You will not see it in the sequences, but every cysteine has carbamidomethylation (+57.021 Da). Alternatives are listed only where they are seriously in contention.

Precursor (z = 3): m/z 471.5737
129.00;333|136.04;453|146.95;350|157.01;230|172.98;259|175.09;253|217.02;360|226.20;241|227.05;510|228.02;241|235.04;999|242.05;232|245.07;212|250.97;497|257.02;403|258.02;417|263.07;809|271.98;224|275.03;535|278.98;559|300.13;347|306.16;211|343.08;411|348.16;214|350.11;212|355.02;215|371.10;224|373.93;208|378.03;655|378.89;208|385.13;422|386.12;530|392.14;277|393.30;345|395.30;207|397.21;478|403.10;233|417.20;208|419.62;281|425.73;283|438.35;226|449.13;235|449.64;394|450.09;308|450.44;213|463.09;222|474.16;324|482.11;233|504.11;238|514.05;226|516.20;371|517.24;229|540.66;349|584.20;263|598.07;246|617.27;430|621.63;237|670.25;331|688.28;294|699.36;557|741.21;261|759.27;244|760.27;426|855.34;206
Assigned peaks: 129.00 -> y1-H2O, 136.04 -> Y immonium, 146.95 -> y1, 235.04 -> a2, 245.07 -> b2-H2O, 257.02 -> y2-H2O, 263.07 -> b2, 275.03 -> y2, 350.11 -> a3, 378.03 -> b3, 378.89 -> b3 iso1, 385.13 -> y3-H2O, 403.10 -> y3, 449.64 -> b8 2+, 516.20 -> y4, 617.27 -> y5, 688.28 -> y6, 759.27 -> y7
Ranked matches: {"DFDYLAATLQQK": "99%"}
Modified residues: none
Monoisotopic mass: 1411.6983 Da
Precursor mass error: +0.7 ppm
Matched intensity: 35%
Bonds covered: 9 of 11
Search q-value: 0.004
Protein: Alpha/beta hydrolase fold (Tery_4162, Q10X56)
Organism: Trichodesmium erythraeum
Observed mass: 1411.699 Da

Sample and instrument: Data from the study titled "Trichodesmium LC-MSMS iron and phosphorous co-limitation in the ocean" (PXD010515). Organism of origin: Trichodesmium erythraeum IMS101. Conditions of this sample: strain: IMS101. The protease used was trypsin. Measured on Orbitrap Fusion. Fragment m/z values are accurate only to about 0.5.